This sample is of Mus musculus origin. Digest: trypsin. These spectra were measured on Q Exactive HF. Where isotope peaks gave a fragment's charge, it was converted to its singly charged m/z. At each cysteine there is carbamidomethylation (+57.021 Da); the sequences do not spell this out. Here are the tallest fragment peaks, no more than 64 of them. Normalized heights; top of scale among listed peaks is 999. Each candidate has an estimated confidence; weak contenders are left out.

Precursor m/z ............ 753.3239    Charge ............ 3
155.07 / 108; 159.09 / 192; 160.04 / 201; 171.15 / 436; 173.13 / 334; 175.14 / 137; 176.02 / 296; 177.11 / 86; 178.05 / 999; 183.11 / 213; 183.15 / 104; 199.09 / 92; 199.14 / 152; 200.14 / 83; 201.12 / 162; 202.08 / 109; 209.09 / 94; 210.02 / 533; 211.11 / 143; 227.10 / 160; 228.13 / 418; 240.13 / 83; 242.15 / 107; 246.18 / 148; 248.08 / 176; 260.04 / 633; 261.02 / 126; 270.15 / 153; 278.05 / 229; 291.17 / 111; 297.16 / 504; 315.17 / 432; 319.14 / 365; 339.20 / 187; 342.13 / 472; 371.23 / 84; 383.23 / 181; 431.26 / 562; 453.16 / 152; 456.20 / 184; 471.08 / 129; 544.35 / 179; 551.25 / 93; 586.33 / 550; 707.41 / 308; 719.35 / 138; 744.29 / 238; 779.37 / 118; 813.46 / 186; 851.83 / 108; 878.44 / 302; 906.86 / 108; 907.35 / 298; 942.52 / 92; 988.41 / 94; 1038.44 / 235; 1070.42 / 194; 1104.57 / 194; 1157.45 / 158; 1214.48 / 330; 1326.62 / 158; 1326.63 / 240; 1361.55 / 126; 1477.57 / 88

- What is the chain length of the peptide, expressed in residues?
  18 residues in total.

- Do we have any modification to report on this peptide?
  No, there is none to report.

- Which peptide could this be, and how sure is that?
  INSLQPEDFGSYYCQHHY (confident)

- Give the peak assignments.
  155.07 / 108 unassigned; 159.09 / 192 unassigned; 160.04 / 201 unassigned; 171.15 / 436 unassigned; 173.13 / 334 unassigned; 175.14 / 137 unassigned; 176.02 / 296 unassigned; 177.11 / 86 unassigned; 178.05 / 999 unassigned; 183.11 / 213 unassigned; 183.15 / 104 unassigned; 199.09 / 92 unassigned; 199.14 / 152 unassigned; 200.14 / 83 a2; 201.12 / 162 unassigned; 202.08 / 109 unassigned; 209.09 / 94 unassigned; 210.02 / 533 unassigned; 211.11 / 143 b2-17; 227.10 / 160 unassigned; 228.13 / 418 b2; 240.13 / 83 unassigned; 242.15 / 107 unassigned; 246.18 / 148 unassigned; 248.08 / 176 unassigned; 260.04 / 633 unassigned; 261.02 / 126 unassigned; 270.15 / 153 unassigned; 278.05 / 229 unassigned; 291.17 / 111 unassigned; 297.16 / 504 b3-18; 315.17 / 432 b3; 319.14 / 365 y2; 339.20 / 187 internal-LQP; 342.13 / 472 internal-PED; 371.23 / 84 unassigned; 383.23 / 181 unassigned; 431.26 / 562 unassigned; 453.16 / 152 unassigned; 456.20 / 184 y3; 471.08 / 129 unassigned; 544.35 / 179 unassigned; 551.25 / 93 unassigned; 586.33 / 550 unassigned; 707.41 / 308 unassigned; 719.35 / 138 unassigned; 744.29 / 238 y5; 779.37 / 118 unassigned; 813.46 / 186 unassigned; 851.83 / 108 y13(2+); 878.44 / 302 unassigned; 906.86 / 108 y14-18(2+); 907.35 / 298 y6; 942.52 / 92 unassigned; 988.41 / 94 unassigned; 1038.44 / 235 unassigned; 1070.42 / 194 y7; 1104.57 / 194 unassigned; 1157.45 / 158 y8; 1214.48 / 330 y9; 1326.62 / 158 unassigned; 1326.63 / 240 unassigned; 1361.55 / 126 y10; 1477.57 / 88 unassigned

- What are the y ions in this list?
  y2, y3, y5, y6, y7, y8, y9, y10 and y13.

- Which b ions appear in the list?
  b2 and b3.

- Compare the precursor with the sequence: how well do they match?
  Expected m/z 753.3251; deviation -1.6 ppm.

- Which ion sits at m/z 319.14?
  m/z 319.14 is identified as y2, representing the last 2 residues (HY), charge 1+.